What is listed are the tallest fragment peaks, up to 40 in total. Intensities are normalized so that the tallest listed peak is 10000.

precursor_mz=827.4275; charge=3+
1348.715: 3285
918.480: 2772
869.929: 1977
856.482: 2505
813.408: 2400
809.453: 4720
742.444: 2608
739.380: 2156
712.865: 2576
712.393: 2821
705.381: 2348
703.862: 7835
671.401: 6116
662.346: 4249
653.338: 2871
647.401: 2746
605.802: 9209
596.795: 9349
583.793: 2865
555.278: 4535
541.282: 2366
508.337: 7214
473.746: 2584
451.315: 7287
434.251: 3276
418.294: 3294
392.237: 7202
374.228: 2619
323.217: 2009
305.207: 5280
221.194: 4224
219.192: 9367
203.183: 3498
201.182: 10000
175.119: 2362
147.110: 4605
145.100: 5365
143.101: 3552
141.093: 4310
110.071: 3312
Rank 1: (+304.21)-REDSGPYTITAENAYGK(+304.21)
Conf.: 99%
PTMs: an iTRAQ 8-plex tag on the N-terminus and an iTRAQ 8-plex tag on K17 | Monoisotopic mass: 2479.2804 Da | Error: -8.0 ppm | Intensity explained: 43% | Stretches of unproven order: R1-D3, S4-P6, A11-E12
Peak identities: 451.315: y1 | 473.746: b6++ | 508.337: y2 | 555.278: b7++ | 596.795: b8-H2O++ | 605.802: b8++ | 653.338: b9-H2O++ | 662.346: b9++ | 671.401: y3 | 703.862: b10-H2O++ | 705.381: b3 | 712.865: b10++ | 739.380: b11-H2O++ | 742.444: y4 | 856.482: y5 | 869.929: b13++

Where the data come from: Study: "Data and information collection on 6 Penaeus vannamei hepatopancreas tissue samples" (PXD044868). Organism(s): Penaeus vannamei. Recorded for this sample: material: hepatopancreas; treatment: white spot syndrome virus infection; time: 12 h post infection. Proteins were digested with trypsin. Instrument of acquisition: Q Exactive HF.